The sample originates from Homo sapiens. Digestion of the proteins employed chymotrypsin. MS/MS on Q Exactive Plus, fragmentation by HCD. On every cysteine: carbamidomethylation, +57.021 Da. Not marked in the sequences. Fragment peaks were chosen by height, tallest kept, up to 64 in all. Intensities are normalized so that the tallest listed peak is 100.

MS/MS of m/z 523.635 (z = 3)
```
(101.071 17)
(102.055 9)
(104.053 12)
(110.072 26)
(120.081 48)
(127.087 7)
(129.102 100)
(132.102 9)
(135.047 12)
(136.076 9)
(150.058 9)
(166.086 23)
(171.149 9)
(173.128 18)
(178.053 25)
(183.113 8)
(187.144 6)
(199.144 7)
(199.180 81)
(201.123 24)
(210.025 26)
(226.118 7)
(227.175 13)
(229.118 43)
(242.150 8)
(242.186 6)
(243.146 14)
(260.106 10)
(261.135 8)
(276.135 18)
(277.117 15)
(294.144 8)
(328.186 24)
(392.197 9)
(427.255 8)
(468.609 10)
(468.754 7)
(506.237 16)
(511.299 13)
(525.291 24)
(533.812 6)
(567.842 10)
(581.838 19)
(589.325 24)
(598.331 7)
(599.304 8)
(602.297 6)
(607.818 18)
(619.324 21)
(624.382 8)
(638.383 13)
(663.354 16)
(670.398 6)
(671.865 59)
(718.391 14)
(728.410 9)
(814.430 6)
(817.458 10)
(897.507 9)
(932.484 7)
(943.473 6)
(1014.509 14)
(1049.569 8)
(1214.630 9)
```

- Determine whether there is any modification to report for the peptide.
  None to report.

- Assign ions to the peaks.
  101.071 is Imm-Q, 102.055 is Imm-E, 110.072 is Imm-H, 120.081 is Imm-F, 166.086 is y1, 199.180 is a2, 227.175 is b2, 276.135 is y2-H2O, 277.117 is y2-NH3, 294.144 is y2, 581.838 is b10 2+, 599.304 is y10-NH3 2+, 607.818 is y10 2+, 638.383 is b11 2+, 663.354 is y11-NH3 2+, 671.865 is y11 2+, 728.410 is y12 2+, 814.430 is y6, 943.473 is y7, 1014.509 is y8, 1214.630 is y10

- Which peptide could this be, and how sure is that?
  {"LIKSIAENRHLQF": "99%"}

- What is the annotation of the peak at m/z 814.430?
  m/z 814.430 corresponds to y6, i.e. the last 6 residues (NRHLQF), charge 1+.

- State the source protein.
  Thiol S-methyltransferase TMT1A (TMT1A, Q9H8H3), residues 107 to 119.

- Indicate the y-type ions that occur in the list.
  y1, y2, y6, y7, y8, y10, y11 and y12.

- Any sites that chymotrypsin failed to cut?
  missed=2; after L1 and L11.